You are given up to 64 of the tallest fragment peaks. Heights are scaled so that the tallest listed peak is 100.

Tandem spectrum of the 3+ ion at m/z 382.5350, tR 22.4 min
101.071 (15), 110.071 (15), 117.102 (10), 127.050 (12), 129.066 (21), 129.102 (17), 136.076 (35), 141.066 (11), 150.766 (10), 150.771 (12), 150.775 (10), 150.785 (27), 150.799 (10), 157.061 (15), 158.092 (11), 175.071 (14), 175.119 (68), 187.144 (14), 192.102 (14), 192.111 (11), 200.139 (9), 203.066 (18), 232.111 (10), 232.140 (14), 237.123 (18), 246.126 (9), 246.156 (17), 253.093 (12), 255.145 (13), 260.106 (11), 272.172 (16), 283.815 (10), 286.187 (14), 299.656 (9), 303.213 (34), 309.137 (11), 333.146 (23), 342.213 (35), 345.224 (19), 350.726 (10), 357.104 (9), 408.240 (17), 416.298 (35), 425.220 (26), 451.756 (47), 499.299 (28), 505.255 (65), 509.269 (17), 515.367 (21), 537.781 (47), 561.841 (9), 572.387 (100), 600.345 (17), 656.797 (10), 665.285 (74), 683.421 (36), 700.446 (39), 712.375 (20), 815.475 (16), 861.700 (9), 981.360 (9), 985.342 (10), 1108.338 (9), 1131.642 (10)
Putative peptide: AGDSDQGVLKR (prob. 99%)
Error: -0.4 ppm | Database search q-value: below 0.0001 | Organism: Chlamydomonas reinhardtii | Precursor neutral mass: 1144.583 Da | Residues the ladder does not order: none
Assigned peaks:
mz,ion
175.119,y1
303.213,y2
416.298,y3
515.367,y4
572.387,y5
700.446,y6
350.726,y6^2+
815.475,y7
408.240,y7^2+
451.756,y8^2+
509.269,y9^2+
537.781,y10^2+
129.066,b2
158.092,y1-NH3
286.187,y2-NH3
200.139,y3-NH3^2+
683.421,y6-NH3
342.213,y6-NH3^2+
101.071,a2
175.071,internal DS-CO
203.066,internal DS

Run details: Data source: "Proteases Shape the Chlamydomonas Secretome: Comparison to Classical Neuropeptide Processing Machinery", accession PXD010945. This one is from Chlamydomonas reinhardtii. Sample conditions: material: soluble secretome of mating gametes; extract: SDS-PAGE gel slice, tryptic digest. The sample was digested using trypsin. Tandem mass spectra were obtained on Orbitrap Fusion.